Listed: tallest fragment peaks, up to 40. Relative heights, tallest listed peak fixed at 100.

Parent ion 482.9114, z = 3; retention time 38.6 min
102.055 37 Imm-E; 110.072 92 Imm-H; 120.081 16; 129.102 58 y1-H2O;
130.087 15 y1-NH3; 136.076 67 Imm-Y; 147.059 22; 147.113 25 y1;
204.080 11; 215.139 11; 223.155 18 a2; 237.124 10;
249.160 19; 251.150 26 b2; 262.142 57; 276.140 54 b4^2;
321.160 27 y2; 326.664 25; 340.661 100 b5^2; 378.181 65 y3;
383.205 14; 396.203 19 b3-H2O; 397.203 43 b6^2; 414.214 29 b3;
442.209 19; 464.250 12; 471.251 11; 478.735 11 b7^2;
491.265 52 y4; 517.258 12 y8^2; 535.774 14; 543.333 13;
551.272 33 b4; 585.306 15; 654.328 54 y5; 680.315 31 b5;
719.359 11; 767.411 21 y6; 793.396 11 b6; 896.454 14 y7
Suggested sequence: HLYHELYLGC(+71.04)K (confidence 90%)
PTMs: propionamide on C10; Elemental formula: C67H99N17O17S; Share of listed intensity explained: 76%; Cleavages seen: 9 of 10; Source protein: Ribosomal protein L19 (Esi_0024_0173, D8LJA8); Taxon: Ectocarpus siliculosus; Precursor neutral mass: 1445.712 Da

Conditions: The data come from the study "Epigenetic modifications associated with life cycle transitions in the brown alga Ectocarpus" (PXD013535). The sample comes from Ectocarpus siliculosus. The sample: strain: Ec32; material: histones from isolated nuclei; extract: acid-extracted histones, SDS-PAGE gel band, protease digest. Enzymatic digestion was performed using trypsin. Precursors were fragmented using HCD; instrument: Q Exactive HF-X.